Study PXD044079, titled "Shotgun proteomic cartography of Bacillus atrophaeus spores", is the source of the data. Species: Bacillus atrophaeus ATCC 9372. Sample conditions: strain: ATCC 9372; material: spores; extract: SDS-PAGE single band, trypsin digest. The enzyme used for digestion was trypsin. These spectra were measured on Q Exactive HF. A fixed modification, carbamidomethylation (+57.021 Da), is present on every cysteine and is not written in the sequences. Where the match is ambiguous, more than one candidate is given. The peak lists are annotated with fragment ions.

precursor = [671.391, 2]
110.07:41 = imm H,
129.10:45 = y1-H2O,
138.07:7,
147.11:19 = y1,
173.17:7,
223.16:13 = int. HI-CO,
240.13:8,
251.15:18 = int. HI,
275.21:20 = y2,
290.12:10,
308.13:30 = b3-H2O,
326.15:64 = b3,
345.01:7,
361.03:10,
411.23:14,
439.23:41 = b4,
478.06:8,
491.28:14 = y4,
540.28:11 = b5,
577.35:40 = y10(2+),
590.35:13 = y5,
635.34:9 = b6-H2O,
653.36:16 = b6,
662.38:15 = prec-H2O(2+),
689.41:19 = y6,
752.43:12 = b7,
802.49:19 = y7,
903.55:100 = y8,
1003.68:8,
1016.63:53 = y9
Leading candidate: TSHITIVVSEKK - near certain, 99%
Molecular formula: C59H104N16O19 | Theoretical neutral mass: 1340.7664 Da | Cleavages seen: 9 of 11 | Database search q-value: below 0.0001 | From protein: Large ribosomal subunit protein uL22 (rplV, A0ABM5M3M4) | Position in protein: 100-111 | Observed mass: 1340.767 Da | Order taken from the database: T1-S2, S9-E10